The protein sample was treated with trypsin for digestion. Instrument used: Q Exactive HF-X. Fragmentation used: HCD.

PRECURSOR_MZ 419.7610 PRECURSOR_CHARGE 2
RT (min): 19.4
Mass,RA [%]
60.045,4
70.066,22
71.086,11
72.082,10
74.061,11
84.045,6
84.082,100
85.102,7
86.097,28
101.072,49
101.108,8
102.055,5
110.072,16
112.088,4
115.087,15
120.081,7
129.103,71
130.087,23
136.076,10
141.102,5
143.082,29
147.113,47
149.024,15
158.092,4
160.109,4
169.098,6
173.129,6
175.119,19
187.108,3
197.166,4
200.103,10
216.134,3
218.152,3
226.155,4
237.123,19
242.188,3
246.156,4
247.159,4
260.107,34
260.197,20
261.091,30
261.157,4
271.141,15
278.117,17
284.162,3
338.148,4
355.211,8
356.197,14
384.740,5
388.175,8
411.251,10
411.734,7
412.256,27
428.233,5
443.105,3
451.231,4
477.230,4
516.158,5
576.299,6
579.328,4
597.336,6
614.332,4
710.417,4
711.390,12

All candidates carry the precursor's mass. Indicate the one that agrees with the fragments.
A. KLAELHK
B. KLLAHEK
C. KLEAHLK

KLEAHLK, choice C.

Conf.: 90%
Annotated peaks:
  147.113 y1
  260.197 y2
  597.336 y5
  710.417 y6
  242.188 b2
  579.328 b5
  129.103 y1-H2O
  130.087 y1-NH3
  101.108 a1
  411.251 precursor-NH3++
  84.045 E-H2O immonium
  84.082 K-NH3 immonium
  86.097 L/I immonium
  102.055 E immonium
  110.072 H immonium
Another precursor seems to contribute: KPAMPPAK [z=2] - y2 218.152, b2 226.155, y4 412.256, b4 428.233, y6 614.332, y7 711.390